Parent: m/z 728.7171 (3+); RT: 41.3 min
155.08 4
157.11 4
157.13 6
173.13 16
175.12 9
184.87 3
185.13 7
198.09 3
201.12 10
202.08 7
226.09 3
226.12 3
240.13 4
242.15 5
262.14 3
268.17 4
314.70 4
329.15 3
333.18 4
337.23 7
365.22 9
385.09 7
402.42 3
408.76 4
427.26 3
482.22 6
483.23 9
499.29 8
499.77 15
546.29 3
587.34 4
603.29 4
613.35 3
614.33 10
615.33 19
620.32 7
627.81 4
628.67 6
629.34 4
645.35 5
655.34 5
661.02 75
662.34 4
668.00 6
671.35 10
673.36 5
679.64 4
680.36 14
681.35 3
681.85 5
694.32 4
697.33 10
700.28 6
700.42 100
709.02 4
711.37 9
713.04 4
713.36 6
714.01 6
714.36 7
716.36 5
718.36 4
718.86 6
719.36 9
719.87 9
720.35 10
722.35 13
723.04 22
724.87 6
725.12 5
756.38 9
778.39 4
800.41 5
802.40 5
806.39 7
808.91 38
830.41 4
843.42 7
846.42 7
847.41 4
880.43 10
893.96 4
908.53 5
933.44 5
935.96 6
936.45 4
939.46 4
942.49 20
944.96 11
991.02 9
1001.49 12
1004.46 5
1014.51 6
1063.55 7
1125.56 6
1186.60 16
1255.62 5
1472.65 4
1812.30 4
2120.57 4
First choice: REIGTGRVEPSSLESSPGLGR
ID confidence: fairly confident, 90%
Mods: none; Formula: C90H154N30O33; Monoisotopic mass: 2183.1295 Da; Error: +0.0 ppm; Matched intensity: 14%; Backbone bonds with an ion: 7 of 20; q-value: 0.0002; Protein's organism: Mus musculus; Order taken from the database: E2-G6, R7-E9, P10-L13, P17-G20
Fragment ions: 723.04 [parent-NH3 3+], 1186.60 [y12], 499.77 [b9 2+], 614.33 [b6], 175.12 [y1], 756.38 [b14 2+], 499.29 [y5], 843.42 [b16 2+], 1014.51 [y20 2+], 802.40 [y8], 673.36 [y7], 655.34 [y7-H2O], 157.11 [y1-H2O]

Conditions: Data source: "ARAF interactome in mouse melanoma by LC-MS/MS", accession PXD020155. Material from Mus musculus was analysed. Sample details: strain: NRAS-mutated mouse melanoma cells; material: cultured melanoma cells; medium: HAM F-12 with 10% fetal bovine serum; extract: anti-ARAF immunoprecipitation, on-bead tryptic digest. Proteins were digested with trypsin. Data were collected with HCD fragmentation on Q Exactive HF-X.